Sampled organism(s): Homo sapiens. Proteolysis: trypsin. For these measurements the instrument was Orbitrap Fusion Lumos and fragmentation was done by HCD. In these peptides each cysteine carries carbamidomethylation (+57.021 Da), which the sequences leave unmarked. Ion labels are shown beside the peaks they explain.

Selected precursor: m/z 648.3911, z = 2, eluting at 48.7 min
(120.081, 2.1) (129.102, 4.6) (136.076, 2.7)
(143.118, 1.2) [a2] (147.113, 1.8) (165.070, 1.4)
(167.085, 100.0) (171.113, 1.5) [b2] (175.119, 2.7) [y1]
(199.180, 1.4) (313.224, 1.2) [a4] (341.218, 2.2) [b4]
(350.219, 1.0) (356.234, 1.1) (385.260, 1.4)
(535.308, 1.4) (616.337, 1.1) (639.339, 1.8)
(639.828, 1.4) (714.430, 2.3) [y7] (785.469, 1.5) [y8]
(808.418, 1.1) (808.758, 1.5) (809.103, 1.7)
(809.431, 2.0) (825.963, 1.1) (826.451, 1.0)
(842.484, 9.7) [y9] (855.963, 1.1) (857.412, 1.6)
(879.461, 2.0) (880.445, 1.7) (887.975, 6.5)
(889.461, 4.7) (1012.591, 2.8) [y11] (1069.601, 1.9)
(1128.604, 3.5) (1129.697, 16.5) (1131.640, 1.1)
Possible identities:
#1 GLLGIGAGNVAVVR (90%)
PTMs: none; Molecular formula: C57H102N18O16; Calculated mass: 1294.7721 Da; Precursor error: -3.4 ppm; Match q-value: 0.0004; Observed mass: 1294.768 Da; Residues whose order the peaks leave open: G1-L2, G8-V13